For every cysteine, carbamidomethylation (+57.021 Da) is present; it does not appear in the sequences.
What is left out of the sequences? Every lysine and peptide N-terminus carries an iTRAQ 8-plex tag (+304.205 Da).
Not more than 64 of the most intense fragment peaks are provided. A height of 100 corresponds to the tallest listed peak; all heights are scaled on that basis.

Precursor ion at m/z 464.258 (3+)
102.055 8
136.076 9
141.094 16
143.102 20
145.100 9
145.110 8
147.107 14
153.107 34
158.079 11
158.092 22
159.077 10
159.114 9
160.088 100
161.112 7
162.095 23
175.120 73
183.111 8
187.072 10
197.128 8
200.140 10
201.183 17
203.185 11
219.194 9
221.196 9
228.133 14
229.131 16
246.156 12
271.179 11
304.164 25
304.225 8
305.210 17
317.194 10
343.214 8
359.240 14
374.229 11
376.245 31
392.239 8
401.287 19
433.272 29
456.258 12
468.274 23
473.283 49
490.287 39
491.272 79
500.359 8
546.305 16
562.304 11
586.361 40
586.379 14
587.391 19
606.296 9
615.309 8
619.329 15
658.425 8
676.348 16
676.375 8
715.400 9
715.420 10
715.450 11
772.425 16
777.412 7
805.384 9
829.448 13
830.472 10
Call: ADAGGELNLAR
Conf.: very high, 99%
Other possibilities: none
PTMs: only the fixed ones; Molecular formula: C51[13C]7H99N18[15N]O20; Explained intensity: 40%; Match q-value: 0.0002; Protein match: Acyl-coenzyme A thioesterase 2, mitochondrial (Acot2, Q9QYR9); Neutral mass: 1389.752 Da; Order taken from the database: none
Peak identities:
102.06,imm(E)
158.09,y1-NH3
175.12,y1
229.13,y2-NH3
246.16,y2
305.21,intact tag
359.24,y3
376.25,b1
456.26,y4-NH3
473.28,y4
491.27,b2
562.30,b3
586.36,y5
619.33,b4
676.35,b5
715.40,y6
772.43,y7
805.38,b6
829.45,y8

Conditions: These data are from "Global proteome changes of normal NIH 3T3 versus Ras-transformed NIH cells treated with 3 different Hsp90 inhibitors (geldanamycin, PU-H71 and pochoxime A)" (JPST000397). The sample originates from Mus musculus. An isogenic pair of normal and Ras-transformed NIH-3T3 mouse fibroblasts was used to test how three chemically different Hsp90 inhibitors (geldanamycin, PU-H71, pochoxime A) change the proteome, and whether transformed cells are more sensitive. Cells were treated at IC25 doses or with DMSO for 24 h, and the eight conditions were multiplexed with iTRAQ 8-plex in three biological experiments, each fractionated before LC-MS/MS. The sample: material: cultured fibroblast cells; time: 24 h treatment; medium: DMEM with 10% fetal bovine serum; mixed in run: normal NIH-3T3 and Ras-transformed NIH-3T3 cells treated with vehicle (DMSO), geldanamycin, PU-H71 or pochoxime A. Enzyme used for proteolysis: trypsin. These spectra were measured on TripleTOF 5600.